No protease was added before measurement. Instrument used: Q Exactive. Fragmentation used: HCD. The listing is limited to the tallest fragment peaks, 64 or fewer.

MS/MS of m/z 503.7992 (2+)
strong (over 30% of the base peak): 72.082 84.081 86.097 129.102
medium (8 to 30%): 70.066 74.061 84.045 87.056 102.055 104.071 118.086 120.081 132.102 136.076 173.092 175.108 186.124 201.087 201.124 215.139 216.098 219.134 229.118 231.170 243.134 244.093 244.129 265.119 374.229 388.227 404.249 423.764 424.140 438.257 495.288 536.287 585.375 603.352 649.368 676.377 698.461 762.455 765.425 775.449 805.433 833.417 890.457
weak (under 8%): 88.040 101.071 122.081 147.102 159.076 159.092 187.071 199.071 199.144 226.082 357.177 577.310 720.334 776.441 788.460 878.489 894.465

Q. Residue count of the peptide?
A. 9 residues in total.

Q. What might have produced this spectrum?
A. KDFIVGKSL
Est. probability: 99%

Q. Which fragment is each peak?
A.
V immonium: 72.082
K-NH3 immonium: 84.081
L/I immonium: 86.097
D immonium: 88.040
F immonium: 120.081
y1: 132.102
y2-H2O: 201.124
y2: 219.134
b2: 244.129
y4: 404.249
b8^2: 438.257
precursor-NH3^2: 495.288
b5: 603.352
b7: 788.460
y8: 878.489

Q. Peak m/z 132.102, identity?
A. Assignment for m/z 132.102: y1, i.e. the last residue (L), charge 1+.

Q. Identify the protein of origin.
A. EF-hand domain-containing protein 1 (EFHC1, Q5JVL4), residues 327 to 335.

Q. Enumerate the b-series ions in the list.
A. b2, b5, b7 and b8.

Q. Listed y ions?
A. y1, y2, y4 and y8.